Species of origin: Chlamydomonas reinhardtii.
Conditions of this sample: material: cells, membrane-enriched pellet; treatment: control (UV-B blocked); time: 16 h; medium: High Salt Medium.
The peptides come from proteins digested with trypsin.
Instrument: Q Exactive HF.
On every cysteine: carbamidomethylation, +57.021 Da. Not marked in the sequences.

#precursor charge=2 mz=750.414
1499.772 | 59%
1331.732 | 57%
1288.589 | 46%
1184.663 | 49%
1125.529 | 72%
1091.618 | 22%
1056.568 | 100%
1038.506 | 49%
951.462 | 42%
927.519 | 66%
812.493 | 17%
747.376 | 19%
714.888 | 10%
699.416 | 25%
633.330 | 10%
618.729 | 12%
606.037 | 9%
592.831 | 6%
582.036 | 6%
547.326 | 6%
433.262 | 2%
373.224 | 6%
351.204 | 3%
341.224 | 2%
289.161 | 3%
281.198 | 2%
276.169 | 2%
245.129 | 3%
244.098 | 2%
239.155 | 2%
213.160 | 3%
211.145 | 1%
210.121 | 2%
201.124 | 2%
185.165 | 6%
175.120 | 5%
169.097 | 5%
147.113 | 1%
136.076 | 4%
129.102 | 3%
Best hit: APFKEDIVLNPTR
Match probability: 0.99
Modifications: none
Theoretical neutral mass: 1498.8144 Da
Share of listed intensity explained: 47%
Cleavages seen: 10 of 12
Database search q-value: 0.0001
Taxon: Chlamydomonas reinhardtii
Order not shown by the fragments: V8-N10
Identified fragments:
1499.772 | 59% = unknown
1331.732 | 57% = y11
1288.589 | 46% = unknown
1184.663 | 49% = y10
1125.529 | 72% = unknown
1091.618 | 22% = unknown
1056.568 | 100% = y9
1038.506 | 49% = unknown
951.462 | 42% = unknown
927.519 | 66% = y8
812.493 | 17% = y7
747.376 | 19% = unknown
714.888 | 10% = y12++
699.416 | 25% = y6
633.330 | 10% = unknown
618.729 | 12% = unknown
606.037 | 9% = unknown
592.831 | 6% = y10++
582.036 | 6% = unknown
547.326 | 6% = unknown
433.262 | 2% = unknown
373.224 | 6% = y3
351.204 | 3% = unknown
341.224 | 2% = unknown
289.161 | 3% = unknown
281.198 | 2% = unknown
276.169 | 2% = y2
245.129 | 3% = int. PF
244.098 | 2% = unknown
239.155 | 2% = unknown
213.160 | 3% = unknown
211.145 | 1% = unknown
210.121 | 2% = unknown
201.124 | 2% = unknown
185.165 | 6% = unknown
175.120 | 5% = y1
169.097 | 5% = b2
147.113 | 1% = unknown
136.076 | 4% = unknown
129.102 | 3% = unknown
Probable co-eluting peptide: LVYSSGFNSGSLGGR/2 at m/z 750.88, with b2 213.160, y3 289.161, y7 633.330, y8 747.376, y10 951.462, y12 1125.529, y13 1288.589